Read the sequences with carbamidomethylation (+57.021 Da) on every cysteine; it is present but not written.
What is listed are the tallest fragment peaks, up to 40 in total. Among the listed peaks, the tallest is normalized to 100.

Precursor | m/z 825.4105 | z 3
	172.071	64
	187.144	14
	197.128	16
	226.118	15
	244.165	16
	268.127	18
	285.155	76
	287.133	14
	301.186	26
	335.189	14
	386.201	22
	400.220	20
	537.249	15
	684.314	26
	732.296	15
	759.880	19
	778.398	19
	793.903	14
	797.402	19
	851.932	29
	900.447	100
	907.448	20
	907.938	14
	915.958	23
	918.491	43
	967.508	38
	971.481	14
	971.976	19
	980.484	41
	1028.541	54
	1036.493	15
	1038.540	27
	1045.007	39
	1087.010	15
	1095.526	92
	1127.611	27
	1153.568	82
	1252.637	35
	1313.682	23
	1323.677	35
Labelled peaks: [(172.071, "b2+"), (244.165, "y2+"), (268.127, "b3-NH3+"), (285.155, "b3+"), (301.186, "y3+"), (386.201, "b4+"), (778.398, "y13++"), (851.932, "y14++"), (900.447, "y8+"), (907.448, "y15-NH3++"), (915.958, "y15++"), (971.481, "y16-H2O++"), (971.976, "y16-NH3++"), (980.484, "y16++"), (1028.541, "y9+"), (1036.493, "y17-NH3++"), (1045.007, "y17++"), (1087.010, "y18-NH3++"), (1095.526, "y18++"), (1127.611, "y10+"), (1313.682, "y11+")]
Candidates:
1) NGLTEEQFNQWVKPEEMLGPK | 90%
Formula: C110H168N28O35S; Error: +6.0 ppm; Backbone bonds with an ion: 13 of 20; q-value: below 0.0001; Measured neutral mass: 2473.210 Da; Order not fixed by the main ion series: N1-G2, N9-Q10, P14-L18, P20-K21

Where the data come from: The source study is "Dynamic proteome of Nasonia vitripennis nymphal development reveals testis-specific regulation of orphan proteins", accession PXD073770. Biological source: Nasonia vitripennis. The digest was prepared with trypsin. MS/MS acquired on Q Exactive HF.